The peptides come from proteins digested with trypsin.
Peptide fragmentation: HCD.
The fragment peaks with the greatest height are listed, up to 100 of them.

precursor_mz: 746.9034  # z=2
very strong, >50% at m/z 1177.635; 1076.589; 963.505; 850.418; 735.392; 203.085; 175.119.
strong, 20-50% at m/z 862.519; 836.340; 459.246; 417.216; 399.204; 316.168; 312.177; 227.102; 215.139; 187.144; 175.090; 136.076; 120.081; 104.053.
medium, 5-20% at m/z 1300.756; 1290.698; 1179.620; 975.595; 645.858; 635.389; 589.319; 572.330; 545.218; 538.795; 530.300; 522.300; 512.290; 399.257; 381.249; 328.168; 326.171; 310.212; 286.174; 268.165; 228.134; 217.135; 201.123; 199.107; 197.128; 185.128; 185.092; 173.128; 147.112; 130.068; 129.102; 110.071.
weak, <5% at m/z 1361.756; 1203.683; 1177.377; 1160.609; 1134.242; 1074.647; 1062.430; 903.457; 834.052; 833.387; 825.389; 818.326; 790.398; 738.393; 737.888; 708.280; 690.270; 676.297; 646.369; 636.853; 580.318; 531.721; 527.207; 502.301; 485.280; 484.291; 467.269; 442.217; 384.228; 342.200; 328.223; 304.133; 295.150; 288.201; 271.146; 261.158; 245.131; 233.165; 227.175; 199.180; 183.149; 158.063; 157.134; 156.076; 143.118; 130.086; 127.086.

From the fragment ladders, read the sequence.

Precursor: m/z 746.9034; charge: 2+; neutral mass: 1491.792 Da.

From a start of water plus a proton (19.018), the y ions read from the C-terminal end:
y1 175.119: +156.101 = R
y2 312.177: +137.058 = H
y3 459.246: +147.069 = F
y4 572.330: +113.084 = L/I
y5 735.392: +163.062 = Y
y6 850.418: +115.026 = D
y7 963.505: +113.087 = L/I
y8 1076.589: +113.084 = L/I
y9 1177.635: +101.046 = T
y11 1361.756: +184.121 = a gap that could be A + L/I
MH+ minus the last y ion: 131.04 = M

b ladder as read from the N-terminus, with a proton (1.007) as the base:
b2 203.085: +202.078 = a gap that could be A + M, or D + S, or T + T
b3 316.168: +113.083 = L/I
b4 417.216: +101.048 = T
b5 530.300: +113.084 = L/I

Between the cleavages of b 203.085 and y 1361.756, by the precursor mass: 71.03 = A

Match = MALTLLDYLFHR, mass (calc.) = 1491.791 Da. These steps cannot tell L from I.

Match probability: 0.99
Ion assignments:
104.05  M immonium
110.07  H immonium
120.08  F immonium
136.08  Y immonium
157.13  int AL-CO
175.09  a2
175.12  y1
185.13  int AL
187.14  int LT-CO
197.13  int LT-H2O
199.18  int LL-CO
203.09  b2
215.14  int LT
227.18  int LL
233.17  int LF-CO
261.16  int LF
268.17  int ALT-H2O
286.17  int ALT
295.15  y2-NH3
310.21  int LTL-H2O
312.18  y2
316.17  b3
328.22  int LTL
342.20  int LLD
399.20  b4-H2O
399.26  int ALTL
417.22  b4
442.22  y3-NH3
459.25  y3
502.30  a5
512.29  b5-H2O
530.30  b5
538.80  y8^2+
572.33  y4
580.32  y9-H2O^2+
589.32  y9^2+
636.85  y10-H2O^2+
645.86  y10^2+
735.39  y5
738.39  precursor-NH3^2+
833.39  y6-NH3
850.42  y6
903.46  b8-H2O
963.51  y7
1076.59  y8
1160.61  y9-NH3
1177.64  y9
1361.76  y11